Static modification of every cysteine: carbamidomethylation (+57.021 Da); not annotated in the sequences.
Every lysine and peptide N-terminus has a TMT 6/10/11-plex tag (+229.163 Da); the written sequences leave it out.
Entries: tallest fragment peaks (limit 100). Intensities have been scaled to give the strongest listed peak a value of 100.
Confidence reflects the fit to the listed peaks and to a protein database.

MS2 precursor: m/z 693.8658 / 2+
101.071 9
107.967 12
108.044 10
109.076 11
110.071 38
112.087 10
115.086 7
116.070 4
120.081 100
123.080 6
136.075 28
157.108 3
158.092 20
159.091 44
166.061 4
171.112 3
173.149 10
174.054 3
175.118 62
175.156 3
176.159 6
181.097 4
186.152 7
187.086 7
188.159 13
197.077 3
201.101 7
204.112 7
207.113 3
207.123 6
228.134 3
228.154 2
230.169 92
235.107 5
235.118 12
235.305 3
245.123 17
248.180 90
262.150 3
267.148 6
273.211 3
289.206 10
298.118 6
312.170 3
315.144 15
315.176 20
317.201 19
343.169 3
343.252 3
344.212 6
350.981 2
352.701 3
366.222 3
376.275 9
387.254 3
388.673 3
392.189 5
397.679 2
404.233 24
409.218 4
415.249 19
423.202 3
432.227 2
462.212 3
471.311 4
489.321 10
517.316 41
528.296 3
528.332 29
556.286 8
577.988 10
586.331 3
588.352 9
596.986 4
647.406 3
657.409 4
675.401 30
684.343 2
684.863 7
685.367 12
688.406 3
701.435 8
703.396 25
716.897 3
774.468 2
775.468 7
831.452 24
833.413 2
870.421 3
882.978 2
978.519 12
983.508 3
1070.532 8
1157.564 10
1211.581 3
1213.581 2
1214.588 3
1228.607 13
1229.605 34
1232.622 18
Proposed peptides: {"SSIWQFFSR": 0.99}
Monoisotopic mass: 1385.7295 Da; Precursor error: -9.0 ppm; Explained intensity: 49%; Bond coverage: 8 of 8; Protein: C-Jun-amino-terminal kinase-interacting protein 4 (Spag9, Q58A65); Position in protein: 550-558; Precursor neutral mass: 1385.717 Da; Residues the ladder does not order: none
Peak labels:
y1+ 175.118
y2+ 262.150
y3+ 409.218
y4+ 556.286
y5+ 684.343
y6+ 870.421
y7+ 983.508
y8+ 1070.532
b1+ 317.201
b2+ 404.233
b3+ 517.316
b4+ 703.396
b5+ 831.452
b6+ 978.519
y1-H2O+ 157.108
y1-NH3+ 158.092
y2-NH3+ 245.123
y3-NH3+ 392.189
a1+ 289.206
a3+ 489.321
a4+ 675.401
precursor-H2O++ 684.863
internal QFF 423.202
internal WQF 462.212
Imm-Q 101.071
Imm-R-NH3 112.087
Imm-F 120.081
Imm-W 159.091
cleaved tag 230.169

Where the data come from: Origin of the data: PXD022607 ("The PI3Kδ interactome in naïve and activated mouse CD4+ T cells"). Organism: Mus musculus. Sample details: material: CD4+ T cell blasts; extract: streptavidin affinity purification; mixed: p110δ-AviTag vs control pull-down, unstimulated vs TCR-stimulated. Protease for the digest: trypsin. MS2 spectra: HCD, acquired on Q Exactive Plus.